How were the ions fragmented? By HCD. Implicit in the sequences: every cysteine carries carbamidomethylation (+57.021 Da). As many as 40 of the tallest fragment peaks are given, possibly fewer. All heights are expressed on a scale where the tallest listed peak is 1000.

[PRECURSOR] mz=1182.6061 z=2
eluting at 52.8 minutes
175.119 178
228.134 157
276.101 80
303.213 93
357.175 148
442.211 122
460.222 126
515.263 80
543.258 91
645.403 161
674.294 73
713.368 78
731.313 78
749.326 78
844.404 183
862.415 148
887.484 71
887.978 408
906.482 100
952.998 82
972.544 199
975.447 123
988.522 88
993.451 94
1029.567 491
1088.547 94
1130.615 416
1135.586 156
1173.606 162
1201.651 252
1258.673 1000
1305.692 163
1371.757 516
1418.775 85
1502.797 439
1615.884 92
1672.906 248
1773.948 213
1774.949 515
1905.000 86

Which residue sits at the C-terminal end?
Arginine, R.

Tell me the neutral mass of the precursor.
That works out to 2363.198 Da: (m/z − 1.00728) × 2.

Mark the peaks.
| m/z | ion |
|---|---|
| 175.119 | y1 +R |
| 303.213 | y2 +K |
| 645.403 | y5 +TQI |
| 972.544 | y8 +PTE |
| 1029.567 | y9 +G |
| 1130.615 | y10 +T |
| 1201.651 | y11 +A |
| 1258.673 | y12 +G |
| 1371.757 | y13 +L |
| 1502.797 | y14 +M |
| 1615.884 | y15 +L |
| 1672.906 | y16 +G |
| 1773.948 | y17 +T |
| 887.484 | y17++ |
| 1905.000 | y18 +M |
| 952.998 | y18++ |
| 988.522 | y19++ +A |
| 276.101 | b3 +GMS |
| 460.222 | b5 +LA |
| 749.326 | b8 +MTG |
| 862.415 | b9 +L |
| 993.451 | b10 +M |
| 442.211 | b5-H2O |
| 674.294 | b7-H2O |
| 844.404 | b9-H2O |
| 975.447 | b10-H2O |
| 1173.606 | parent-H2O++ |
| 357.175 | int(TGPT) |

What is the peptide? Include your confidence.
GMSLAMTGLMLGATGPTETQIKR
Probability correct: 99%

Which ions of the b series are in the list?
b3, b5, b8, b9 and b10.

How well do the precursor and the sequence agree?
The mass error is -1.5 ppm, as the calculated m/z is 1182.6078.